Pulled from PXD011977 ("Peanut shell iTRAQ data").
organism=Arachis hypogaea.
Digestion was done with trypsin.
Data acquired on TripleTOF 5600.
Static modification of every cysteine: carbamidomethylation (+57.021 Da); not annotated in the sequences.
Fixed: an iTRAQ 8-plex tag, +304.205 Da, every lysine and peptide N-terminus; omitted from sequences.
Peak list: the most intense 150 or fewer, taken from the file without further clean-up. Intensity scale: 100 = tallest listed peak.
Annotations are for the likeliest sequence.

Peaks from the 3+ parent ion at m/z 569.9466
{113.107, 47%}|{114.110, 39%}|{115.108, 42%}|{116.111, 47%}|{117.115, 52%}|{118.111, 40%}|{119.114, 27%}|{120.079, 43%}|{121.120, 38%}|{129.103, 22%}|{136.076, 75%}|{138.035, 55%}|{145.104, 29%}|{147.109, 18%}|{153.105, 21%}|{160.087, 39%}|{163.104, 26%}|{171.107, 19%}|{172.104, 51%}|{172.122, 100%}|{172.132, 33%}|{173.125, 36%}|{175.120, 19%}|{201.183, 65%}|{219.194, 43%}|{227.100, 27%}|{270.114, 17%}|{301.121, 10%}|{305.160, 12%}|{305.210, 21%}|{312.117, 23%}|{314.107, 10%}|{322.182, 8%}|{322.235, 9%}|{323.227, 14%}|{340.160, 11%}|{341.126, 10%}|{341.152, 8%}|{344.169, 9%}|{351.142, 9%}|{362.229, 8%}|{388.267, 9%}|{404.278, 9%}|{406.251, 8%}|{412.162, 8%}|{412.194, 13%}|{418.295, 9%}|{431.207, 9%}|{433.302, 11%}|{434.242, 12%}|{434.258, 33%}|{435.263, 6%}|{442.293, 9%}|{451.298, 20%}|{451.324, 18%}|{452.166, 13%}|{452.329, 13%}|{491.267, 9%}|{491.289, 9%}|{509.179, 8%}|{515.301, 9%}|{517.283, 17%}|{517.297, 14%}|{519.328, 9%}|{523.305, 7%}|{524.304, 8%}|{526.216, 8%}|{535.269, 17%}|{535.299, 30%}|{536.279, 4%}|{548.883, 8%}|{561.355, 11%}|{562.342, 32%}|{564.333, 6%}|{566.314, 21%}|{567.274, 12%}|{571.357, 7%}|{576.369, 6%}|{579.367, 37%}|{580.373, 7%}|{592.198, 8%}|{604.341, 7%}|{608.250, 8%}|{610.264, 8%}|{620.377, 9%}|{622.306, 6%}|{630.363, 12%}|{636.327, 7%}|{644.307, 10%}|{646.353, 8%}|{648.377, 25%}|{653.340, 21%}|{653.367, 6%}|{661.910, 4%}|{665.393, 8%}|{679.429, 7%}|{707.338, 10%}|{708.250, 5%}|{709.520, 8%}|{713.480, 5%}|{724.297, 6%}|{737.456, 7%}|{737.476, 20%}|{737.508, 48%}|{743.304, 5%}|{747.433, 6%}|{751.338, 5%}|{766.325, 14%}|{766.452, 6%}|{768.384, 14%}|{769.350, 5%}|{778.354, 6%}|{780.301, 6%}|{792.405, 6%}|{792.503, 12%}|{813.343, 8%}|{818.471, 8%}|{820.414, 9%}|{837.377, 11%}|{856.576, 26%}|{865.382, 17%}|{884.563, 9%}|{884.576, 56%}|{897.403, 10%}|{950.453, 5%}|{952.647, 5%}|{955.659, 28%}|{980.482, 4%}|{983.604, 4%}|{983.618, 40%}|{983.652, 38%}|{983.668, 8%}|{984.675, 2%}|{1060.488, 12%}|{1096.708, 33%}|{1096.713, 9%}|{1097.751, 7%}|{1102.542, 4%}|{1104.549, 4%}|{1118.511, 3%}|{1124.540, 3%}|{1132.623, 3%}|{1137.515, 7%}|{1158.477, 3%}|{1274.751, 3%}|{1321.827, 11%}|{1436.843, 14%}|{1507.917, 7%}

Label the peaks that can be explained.
113.107 tag reporter, 114.110 tag reporter, 115.108 tag reporter, 116.111 tag reporter, 117.115 tag reporter, 118.111 tag reporter, 119.114 tag reporter, 121.120 tag reporter, 136.076 immonium Y, 175.120 y1, 305.160 y2-NH3, 305.210 whole tag, 322.182 y2, 406.251 a1, 434.258 b1, 435.263 b1 iso1, 517.297 b2-H2O, 535.299 b2, 566.314 y4, 620.377 a3, 630.363 b3-H2O, 636.327 y5-NH3, 648.377 b3, 653.340 y5, 751.338 y6-NH3, 768.384 y6, 897.403 y7, 1060.488 y8, 1124.540 b7-H2O

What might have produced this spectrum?
1) ETLYEDSMLFR [99%]

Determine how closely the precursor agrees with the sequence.
The computed m/z is 569.9570; the error is therefore -18.3 ppm.